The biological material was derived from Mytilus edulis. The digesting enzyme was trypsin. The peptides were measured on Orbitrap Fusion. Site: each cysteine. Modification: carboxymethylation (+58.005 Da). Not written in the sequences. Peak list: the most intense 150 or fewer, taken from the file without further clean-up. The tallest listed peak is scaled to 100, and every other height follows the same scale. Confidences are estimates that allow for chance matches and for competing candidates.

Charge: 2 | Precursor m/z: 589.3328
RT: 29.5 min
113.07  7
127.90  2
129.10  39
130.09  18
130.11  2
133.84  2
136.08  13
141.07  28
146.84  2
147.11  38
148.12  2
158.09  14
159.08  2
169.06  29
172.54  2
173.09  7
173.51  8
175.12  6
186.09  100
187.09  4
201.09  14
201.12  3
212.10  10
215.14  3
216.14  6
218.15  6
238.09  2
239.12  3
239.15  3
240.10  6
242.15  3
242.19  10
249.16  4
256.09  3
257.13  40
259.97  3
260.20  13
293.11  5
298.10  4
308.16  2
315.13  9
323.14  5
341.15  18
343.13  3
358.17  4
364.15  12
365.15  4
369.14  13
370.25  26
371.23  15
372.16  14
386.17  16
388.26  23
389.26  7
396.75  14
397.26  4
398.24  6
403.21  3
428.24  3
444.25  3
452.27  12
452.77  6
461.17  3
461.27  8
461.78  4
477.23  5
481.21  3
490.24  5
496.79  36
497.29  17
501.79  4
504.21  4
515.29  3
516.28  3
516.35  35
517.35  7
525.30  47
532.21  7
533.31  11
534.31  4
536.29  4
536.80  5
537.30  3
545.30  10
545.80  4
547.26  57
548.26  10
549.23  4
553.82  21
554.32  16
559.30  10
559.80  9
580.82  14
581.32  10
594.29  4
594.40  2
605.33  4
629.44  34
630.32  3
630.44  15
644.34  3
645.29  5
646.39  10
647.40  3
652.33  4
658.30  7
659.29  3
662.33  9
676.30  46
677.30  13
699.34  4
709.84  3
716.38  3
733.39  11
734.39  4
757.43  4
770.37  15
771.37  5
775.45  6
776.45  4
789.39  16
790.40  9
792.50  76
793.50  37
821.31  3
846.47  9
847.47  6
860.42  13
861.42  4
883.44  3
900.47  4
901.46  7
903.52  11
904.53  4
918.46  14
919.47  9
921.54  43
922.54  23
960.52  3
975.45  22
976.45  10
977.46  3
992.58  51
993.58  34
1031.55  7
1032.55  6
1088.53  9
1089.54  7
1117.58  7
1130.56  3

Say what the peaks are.
b(2): 186.09
y(6): 792.50
y(8): 992.58
y(7): 921.54
b(3): 257.13
y(1)-H2O: 129.10
y(1): 147.11
y(6) iso1: 793.50
y(8)++: 496.79
y(4): 516.35
y(8) iso1: 993.58
y(5): 629.44
b(2)-NH3: 169.06
y(3)-H2O: 370.25
y(7) iso1: 922.54
y(3): 388.26
y(9)++: 553.82
y(1)-NH3: 130.09
y(8)++ iso1: 497.29
y(9)++ iso1: 554.32
b(4): 386.17
y(3)-NH3: 371.23
y(5) iso1: 630.44
b(8): 918.46
y(6)++: 396.75
a(2): 158.09
int AE: 201.09
p-NH3++: 580.82
b(4)-NH3: 369.14
y(2): 260.20
imm Y: 136.08
y(7)-H2O++: 452.27
int AEY: 364.15
int YLKQ: 533.31
y(7)-H2O: 903.52
p-NH3++ iso1: 581.32
y(9)-NH3++: 545.30
y(2)-H2O: 242.19
int NAE: 315.13
b(8) iso1: 919.47
y(7)++: 461.27
int AE-CO: 173.09
y(4) iso1: 517.35
b(9): 1031.55
b(5)-NH3: 532.21
y(3) iso1: 389.26
b(9) iso1: 1032.55
y(7)-H2O++ iso1: 452.77
b(3)-NH3: 240.10
b(6)-NH3: 645.29
int EY: 293.11
int AEYL: 477.23
a(4): 358.17
y(7)-H2O iso1: 904.53
b(8)-H2O: 900.47
b(5): 549.23
y(6)++ iso1: 397.26
b(2) iso1: 187.09
y(7)++ iso1: 461.78
y(9)-NH3++ iso1: 545.80
b(9)++: 516.28
b(3)-H2O: 239.12
int QI: 242.15
y(1) iso1: 148.12
y(1)-H2O iso1: 130.11

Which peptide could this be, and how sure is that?
ANAEYLKQIK
Conf.: 99%
Other possibilities: -

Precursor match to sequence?
Referenced to the computed m/z of 589.3324, the error is +0.7 ppm.

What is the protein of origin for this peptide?
Paramyosin (MEDL_24660, A0A8S3RM96), residues 562 to 571.

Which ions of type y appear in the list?
y1, y2, y3, y4, y5, y6, y7, y8 and y9.